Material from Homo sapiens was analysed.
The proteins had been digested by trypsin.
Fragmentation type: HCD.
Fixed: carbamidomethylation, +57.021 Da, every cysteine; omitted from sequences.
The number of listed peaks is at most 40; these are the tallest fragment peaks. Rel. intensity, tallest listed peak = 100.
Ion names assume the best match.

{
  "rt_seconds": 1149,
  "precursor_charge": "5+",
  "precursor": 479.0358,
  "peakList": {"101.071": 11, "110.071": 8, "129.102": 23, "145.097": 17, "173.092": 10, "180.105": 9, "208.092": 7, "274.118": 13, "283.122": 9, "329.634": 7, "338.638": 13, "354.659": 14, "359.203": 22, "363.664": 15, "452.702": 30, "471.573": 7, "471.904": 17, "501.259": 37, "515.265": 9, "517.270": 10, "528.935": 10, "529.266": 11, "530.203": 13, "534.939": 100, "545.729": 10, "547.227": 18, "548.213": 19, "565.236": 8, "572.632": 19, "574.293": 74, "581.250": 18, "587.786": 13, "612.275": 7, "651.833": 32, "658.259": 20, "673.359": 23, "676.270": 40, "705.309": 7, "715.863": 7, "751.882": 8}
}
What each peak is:
y3 +PSR: 359.203
y3(2+): 180.105
y5 +GT: 517.270
y6 +G: 574.293
y7 +V: 673.359
y11(2+): 587.786
y12(2+) +K: 651.833
y13(2+) +Q: 715.863
y14(3+) +A: 501.259
y15(3+) +T: 534.939
y16(3+) +I: 572.632
b4: 548.213
b5 +Q: 676.270
b5(2+): 338.638
b3-18(2+): 208.092
b4-18: 530.203
b5-64: 612.275
b5-18: 658.259
b5-18(2+): 329.634
internal TA-28: 145.097
internal TA: 173.092
internal RM[Oxidation]DQ: 547.227
imm. Q: 101.071
Peptide matches:
* ERM[Oxidation]DQITAQKEEDKVGGTPSR	confident
Elemental formula: C96H163N31O38S
Mass error: -2.9 ppm
Taxon: Homo sapiens
Precursor neutral mass: 2390.143 Da
Residues the ladder does not order: E1-D4, E11-K14, G17-T18, P19-R21